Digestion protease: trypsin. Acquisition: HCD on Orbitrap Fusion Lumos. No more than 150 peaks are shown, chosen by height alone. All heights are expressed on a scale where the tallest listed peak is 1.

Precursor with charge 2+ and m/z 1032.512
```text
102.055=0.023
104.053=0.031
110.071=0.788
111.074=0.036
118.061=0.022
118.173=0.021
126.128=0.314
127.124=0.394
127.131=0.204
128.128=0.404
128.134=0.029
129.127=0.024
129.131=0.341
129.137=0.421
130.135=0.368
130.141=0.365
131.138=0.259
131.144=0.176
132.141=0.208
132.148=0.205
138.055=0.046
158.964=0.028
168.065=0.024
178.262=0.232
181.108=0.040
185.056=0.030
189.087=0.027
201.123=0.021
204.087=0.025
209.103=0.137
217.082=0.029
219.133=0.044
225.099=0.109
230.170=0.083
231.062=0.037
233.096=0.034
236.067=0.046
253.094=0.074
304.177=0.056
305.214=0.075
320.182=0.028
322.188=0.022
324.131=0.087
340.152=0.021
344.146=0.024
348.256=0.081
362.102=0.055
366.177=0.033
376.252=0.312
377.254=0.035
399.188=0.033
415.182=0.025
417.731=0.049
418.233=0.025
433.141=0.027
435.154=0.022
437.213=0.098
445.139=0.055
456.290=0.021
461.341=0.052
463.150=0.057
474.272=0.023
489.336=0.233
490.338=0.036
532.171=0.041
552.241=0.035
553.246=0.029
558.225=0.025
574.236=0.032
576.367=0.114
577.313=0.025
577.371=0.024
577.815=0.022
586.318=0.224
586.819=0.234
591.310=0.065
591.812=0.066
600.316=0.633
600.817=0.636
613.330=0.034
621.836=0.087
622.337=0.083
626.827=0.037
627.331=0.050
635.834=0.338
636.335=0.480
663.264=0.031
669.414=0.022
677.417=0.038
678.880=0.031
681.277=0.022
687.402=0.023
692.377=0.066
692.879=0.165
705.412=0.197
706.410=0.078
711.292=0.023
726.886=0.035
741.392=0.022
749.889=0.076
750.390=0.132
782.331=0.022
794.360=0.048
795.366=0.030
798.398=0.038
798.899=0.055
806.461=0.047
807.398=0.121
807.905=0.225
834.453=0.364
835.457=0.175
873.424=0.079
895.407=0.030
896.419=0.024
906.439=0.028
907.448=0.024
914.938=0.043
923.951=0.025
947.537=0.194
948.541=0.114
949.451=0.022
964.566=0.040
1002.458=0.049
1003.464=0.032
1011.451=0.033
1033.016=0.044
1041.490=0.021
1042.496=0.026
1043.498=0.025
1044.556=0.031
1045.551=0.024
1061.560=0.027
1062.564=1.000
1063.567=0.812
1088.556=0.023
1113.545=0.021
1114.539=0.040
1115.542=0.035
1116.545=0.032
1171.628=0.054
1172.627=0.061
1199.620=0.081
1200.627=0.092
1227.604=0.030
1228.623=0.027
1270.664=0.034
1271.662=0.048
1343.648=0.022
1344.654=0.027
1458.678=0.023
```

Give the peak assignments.
219.133 y2, 320.182 y3, 681.277 y6, 794.360 y7, 1002.458 y9, 376.252 b1, 489.336 b2, 576.367 b3, 705.412 b4, 834.453 b5, 947.537 b6, 1062.564 b7, 1199.620 b8, 600.316 b8++, 1270.664 b9, 635.834 b9++, 692.377 b10++, 749.889 b11++, 807.398 b12++, 201.123 y2-H2O, 663.264 y6-H2O, 687.402 b4-H2O, 1044.556 b7-H2O, 591.310 b8-H2O++, 626.827 b9-H2O++, 798.398 b12-H2O++, 914.938 b14-NH3++, 348.256 a1, 461.341 a2, 677.417 a4, 806.461 a5, 1171.628 a8, 181.108 internal-HA-CO, 189.087 internal-TS, 209.103 internal-HA, 217.082 internal-SE, 225.099 internal-DH-CO, 231.062 internal-N[Deamidated]D, 233.096 internal-MT, 253.094 internal-DH, 322.188 internal-HAL, 324.131 internal-DHA, 344.146 internal-LN[Deamidated]D, 362.102 internal-N[Deamidated]DM, 366.177 internal-LDH, 415.182 internal-ALN[Deamidated]D, 435.154 internal-DMTS, 437.213 internal-LDHA, 463.150 internal-N[Deamidated]DMT, 102.055 imm. E, 104.053 imm. M, 110.071 imm. H, 305.214 cleaved tag, 126.128 reporter ion, 127.124 reporter ion, 127.131 reporter ion, 128.128 reporter ion, 128.134 reporter ion, 129.127 reporter ion, 129.131 reporter ion, 129.137 reporter ion, 130.135 reporter ion, 130.141 reporter ion, 131.138 reporter ion, 131.144 reporter ion, 132.141 reporter ion, 132.148 reporter ion, 111.074 imm. H iso1, 377.254 b1 iso1, 490.338 b2 iso1, 577.371 b3 iso1, 591.812 b8-H2O++ iso1, 600.817 b8++ iso1, 627.331 b9-H2O++ iso1, 636.335 b9++ iso1, 706.410 b4 iso1, 750.390 b11++ iso1, 795.366 y7 iso1, 798.899 b12-H2O++ iso1, 807.905 b12++ iso1, 835.457 b5 iso1, 948.541 b6 iso1, 1003.464 y9 iso1, 1045.551 b7-H2O iso1, 1063.567 b7 iso1, 1172.627 a8 iso1, 1200.627 b8 iso1, 1271.662 b9 iso1

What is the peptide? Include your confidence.
[TMTpro]-AISEELDHALN[Deamidated]DMTSI
Probability correct: 0.98

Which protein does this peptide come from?
Tropomyosin alpha-1 chain (Tpm1, P58771), residues 269 to 284.

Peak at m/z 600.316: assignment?
m/z 600.316 is identified as b8++, representing the first 8 residues (AISEELDH), charge 2+.